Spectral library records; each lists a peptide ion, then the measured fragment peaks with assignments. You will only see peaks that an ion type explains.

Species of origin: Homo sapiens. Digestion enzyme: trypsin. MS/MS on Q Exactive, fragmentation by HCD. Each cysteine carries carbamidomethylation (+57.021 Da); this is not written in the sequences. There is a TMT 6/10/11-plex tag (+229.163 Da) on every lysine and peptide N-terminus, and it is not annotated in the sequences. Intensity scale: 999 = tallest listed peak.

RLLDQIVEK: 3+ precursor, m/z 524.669
193.639: 107 [b1²⁺], 230.170: 397 [tag ion], 244.092: 49 [int DQ], 250.181: 51 [b2²⁺], 306.723: 45 [b3²⁺], 364.236: 999 [b4²⁺],
376.275: 540 [y1], 419.752: 38 [b5-NH3²⁺], 428.265: 394 [b5²⁺], 482.328: 145 [b2-NH3], 484.808: 79 [b6²⁺], 485.308: 85 [b6²⁺ M+1],
487.309: 51 [y2-H2O], 505.318: 430 [y2], 534.343: 68 [b7²⁺], 595.412: 86 [b3-NH3], 604.387: 419 [y3], 710.439: 176 [b4-NH3],
717.469: 65 [y4], 727.466: 219 [b4], 838.497: 114 [b5-NH3], 845.529: 81 [y5], 855.525: 156 [b5], 940.616: 68 [a6],
968.610: 38 [b6]
How sure: 0.99